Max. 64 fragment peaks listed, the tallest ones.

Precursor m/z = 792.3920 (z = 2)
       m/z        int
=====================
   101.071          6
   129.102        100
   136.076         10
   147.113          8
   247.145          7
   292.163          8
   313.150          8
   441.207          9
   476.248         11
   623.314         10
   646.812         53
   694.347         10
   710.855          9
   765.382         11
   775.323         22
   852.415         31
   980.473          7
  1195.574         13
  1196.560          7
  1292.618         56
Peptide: YKPSQQSAAFNSGAK
Estimated confidence: very strong, 99%
Mods: none
Formula: C69H106N20O23
Theoretical neutral mass: 1582.7740 Da
Precursor mass error: -2.9 ppm
Explained intensity: 91%
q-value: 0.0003
Precursor neutral mass: 1582.769 Da
Order taken from the database: F10-A14
Ion assignments:
Imm-Q	101.071
y1-H2O	129.102
Imm-Y	136.076
y1	147.113
b2	292.163
internal PSQ	313.150
internal PSQQ	441.207
b4	476.248
y6	623.314
y13 2+	646.812
y7	694.347
y14 2+	710.855
y8	765.382
y9	852.415
y10	980.473
y12	1195.574
y13	1292.618

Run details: Cleaved with trypsin. Acquired on Q Exactive.